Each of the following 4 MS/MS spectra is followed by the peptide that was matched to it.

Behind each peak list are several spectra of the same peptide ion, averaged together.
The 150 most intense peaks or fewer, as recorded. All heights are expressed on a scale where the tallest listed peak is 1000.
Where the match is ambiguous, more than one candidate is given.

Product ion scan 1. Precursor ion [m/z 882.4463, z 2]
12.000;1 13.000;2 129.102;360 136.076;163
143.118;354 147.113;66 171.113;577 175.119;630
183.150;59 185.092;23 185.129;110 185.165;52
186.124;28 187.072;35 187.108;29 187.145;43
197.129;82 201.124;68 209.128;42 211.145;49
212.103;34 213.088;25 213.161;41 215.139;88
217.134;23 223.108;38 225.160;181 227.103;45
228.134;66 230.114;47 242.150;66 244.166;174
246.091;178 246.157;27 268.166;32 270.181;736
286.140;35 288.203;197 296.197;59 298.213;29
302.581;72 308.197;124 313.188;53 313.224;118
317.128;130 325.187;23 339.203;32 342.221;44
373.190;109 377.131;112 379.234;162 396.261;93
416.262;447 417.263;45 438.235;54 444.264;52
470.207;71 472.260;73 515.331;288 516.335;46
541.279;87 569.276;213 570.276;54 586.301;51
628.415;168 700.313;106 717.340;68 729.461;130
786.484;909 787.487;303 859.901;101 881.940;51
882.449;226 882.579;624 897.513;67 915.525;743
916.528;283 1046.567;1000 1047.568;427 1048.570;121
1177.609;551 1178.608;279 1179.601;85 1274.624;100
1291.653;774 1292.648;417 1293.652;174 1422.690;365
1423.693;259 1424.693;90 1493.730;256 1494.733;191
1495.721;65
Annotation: 175.12 (y1 +R) | 288.20 (y2 +I) | 416.26 (y3 +Q) | 515.33 (y4 +V) | 628.42 (y5 +L) | 729.46 (y6 +T) | 786.48 (y7 +G) | 915.53 (y8 +E) | 1046.57 (y9 +M) | 1177.61 (y10 +M) | 171.11 (b2 +GL) | 270.18 (b3 +V) | 472.26 (b5 +AM) | 897.51 (y8-18) | 1274.62 (y11-18) | 569.28 (b6-18) | 700.31 (b7-18) | 143.12 (a2) | 444.26 (a5) | 882.45 (precursor(2+)) | 185.17 (internal LV-28) | 187.07 (internal EG) | 187.15 (internal TL-28) | 197.13 (internal TL-18) | 213.16 (internal LV) | 215.14 (internal TL) | 228.13 (internal VQ) | 242.15 (internal QI) | 417.26 (y3+i) | 516.34 (y4+i) | 570.28 (b6-18+i) | 787.49 (y7+i) | 916.53 (y8+i) | 1047.57 (y9+i) | 1048.57 (y9+2i) | 1178.61 (y10+i) | 1179.60 (y10+2i)
Top hit: GLVAMN[+0.9840]MMEGTLVQIR
P(correct): 99%
Also possible: -
Monoisotopic mass: 1762.8780 Da | Matched intensity: 59% | Taxon: Escherichia coli

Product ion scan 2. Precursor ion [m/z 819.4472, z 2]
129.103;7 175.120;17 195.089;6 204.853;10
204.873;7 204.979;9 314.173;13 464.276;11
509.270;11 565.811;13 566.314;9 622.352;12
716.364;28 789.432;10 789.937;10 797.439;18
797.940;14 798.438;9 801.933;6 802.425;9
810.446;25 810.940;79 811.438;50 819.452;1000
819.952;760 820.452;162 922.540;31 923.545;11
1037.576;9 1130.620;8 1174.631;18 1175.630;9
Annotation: 175.12 (y1 +R) | 922.54 (y8) | 1037.58 (y9 +D) | 1174.63 (y10 +H) | 195.09 (b2 +HG) | 464.28 (b4 +IR) | 716.36 (b6 +HD) | 509.27 (b9(2+) +TTV) | 1130.62 (b10 +I) | 565.81 (b10(2+)) | 622.35 (b11(2+) +L) | 810.45 (precursor-18(2+)) | 810.94 (precursor-17(2+)) | 819.45 (precursor(2+)) | 566.31 (b10(2+)+i) | 811.44 (precursor-17(2+)+i) | 819.95 (precursor(2+)+i) | 820.45 (precursor(2+)+2i) | 923.55 (y8+i) | 1175.63 (y10+i)
Top hit: HGIRHDTTVILYGR
P(correct): 99%
Also possible: -
Monoisotopic mass: 1636.8798 Da | Matched intensity: 95% | Taxon: Escherichia coli

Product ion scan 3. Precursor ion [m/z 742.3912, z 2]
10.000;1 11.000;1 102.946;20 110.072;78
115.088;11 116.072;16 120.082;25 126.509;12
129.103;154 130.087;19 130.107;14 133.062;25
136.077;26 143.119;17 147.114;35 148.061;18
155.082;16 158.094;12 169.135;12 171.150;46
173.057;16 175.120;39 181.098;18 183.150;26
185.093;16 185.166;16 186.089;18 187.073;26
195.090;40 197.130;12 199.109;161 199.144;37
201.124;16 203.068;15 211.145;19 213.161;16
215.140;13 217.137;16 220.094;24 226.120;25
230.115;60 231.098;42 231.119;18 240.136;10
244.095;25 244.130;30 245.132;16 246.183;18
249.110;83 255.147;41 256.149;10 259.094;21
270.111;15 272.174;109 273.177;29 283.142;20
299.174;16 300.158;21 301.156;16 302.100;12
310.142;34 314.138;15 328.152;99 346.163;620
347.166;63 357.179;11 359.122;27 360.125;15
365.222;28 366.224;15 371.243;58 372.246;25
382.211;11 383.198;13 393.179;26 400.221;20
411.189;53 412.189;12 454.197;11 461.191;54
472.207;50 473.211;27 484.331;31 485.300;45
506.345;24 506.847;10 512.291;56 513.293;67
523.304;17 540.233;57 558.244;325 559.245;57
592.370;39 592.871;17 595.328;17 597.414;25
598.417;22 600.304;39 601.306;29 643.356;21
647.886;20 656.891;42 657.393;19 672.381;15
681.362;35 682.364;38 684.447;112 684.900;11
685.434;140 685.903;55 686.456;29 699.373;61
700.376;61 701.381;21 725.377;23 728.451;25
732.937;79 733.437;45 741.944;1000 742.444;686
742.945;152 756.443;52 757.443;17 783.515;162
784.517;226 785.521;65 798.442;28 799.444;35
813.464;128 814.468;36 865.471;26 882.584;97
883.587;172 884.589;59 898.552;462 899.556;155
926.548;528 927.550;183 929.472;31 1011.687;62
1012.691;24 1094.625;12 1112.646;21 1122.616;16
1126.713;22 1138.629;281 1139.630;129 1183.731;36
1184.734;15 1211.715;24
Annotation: 148.06 (y1 +E) | 249.11 (y2 +T) | 346.16 (y3 +P) | 461.19 (y4 +D) | 558.24 (y5 +P) | 643.36 (b6) | 756.44 (b7 +L) | 813.46 (b8 +G) | 926.55 (b9 +I) | 1138.63 (b11 +PD) | 231.10 (y2-18) | 328.15 (y3-18) | 540.23 (y5-18) | 728.45 (a7) | 898.55 (a9) | 310.14 (internal PDP) | 314.14 (internal DPT) | 383.20 (internal GIPD) | 411.19 (internal PDPT) | 347.17 (y3+i) | 412.19 (internal PDPT+i) | 559.25 (y5+i) | 757.44 (b7+i) | 814.47 (b8+i) | 899.56 (a9+i) | 927.55 (b9+i) | 1139.63 (b11+i)
Top hit: GRLNTTLGIPDPTE
P(correct): 99%
Also possible: -
Monoisotopic mass: 1482.7678 Da | Matched intensity: 37%

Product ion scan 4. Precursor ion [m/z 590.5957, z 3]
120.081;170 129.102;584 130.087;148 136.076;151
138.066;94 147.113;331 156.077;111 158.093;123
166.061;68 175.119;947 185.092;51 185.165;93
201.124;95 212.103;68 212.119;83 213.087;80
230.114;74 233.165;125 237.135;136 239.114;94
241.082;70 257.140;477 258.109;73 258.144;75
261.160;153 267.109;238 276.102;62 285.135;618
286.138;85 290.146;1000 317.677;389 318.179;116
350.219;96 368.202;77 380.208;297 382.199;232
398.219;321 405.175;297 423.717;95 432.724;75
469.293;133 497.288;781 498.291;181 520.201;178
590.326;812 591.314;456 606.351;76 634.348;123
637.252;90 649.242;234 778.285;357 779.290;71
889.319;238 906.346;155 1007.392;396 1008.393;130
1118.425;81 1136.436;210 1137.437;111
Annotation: 175.12 (y1 +R) | 290.15 (y2 +D) | 405.18 (y3 +D) | 520.20 (y4 +D) | 649.24 (y5 +E) | 778.29 (y6 +E) | 906.35 (y7 +Q) | 1007.39 (y8 +T) | 1136.44 (y9 +E) | 637.25 (y10(2+) +H) | 285.14 (b2 +HF) | 398.22 (b3 +L) | 497.29 (b4 +V) | 634.35 (b5 +H) | 317.68 (b5(2+)) | 382.20 (b6(2+) +E) | 432.72 (b7(2+) +T) | 158.09 (y1-17) | 889.32 (y7-17) | 1118.43 (y9-18) | 380.21 (b3-18) | 423.72 (b7-18(2+)) | 257.14 (a2) | 469.29 (a4) | 606.35 (a5) | 212.10 (internal TQ-18) | 230.11 (internal TQ) | 233.17 (internal FL-28) | 237.14 (internal VH) | 239.11 (internal HE-28) | 258.11 (internal QE) | 261.16 (internal FL) | 267.11 (internal HE) | 350.22 (internal LVH) | 120.08 (imm F) | 258.14 (a2+i) | 286.14 (b2+i) | 318.18 (b5(2+)+i) | 498.29 (b4+i) | 779.29 (y6+i) | 1008.39 (y8+i) | 1137.44 (y9+i)
Top hit: HFLVHETQEEDDDR
P(correct): 99%
Also possible: -
Monoisotopic mass: 1768.7653 Da | Matched intensity: 75% | Taxon: Escherichia coli

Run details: Organism of origin: Escherichia coli. Fragmentation: HCD.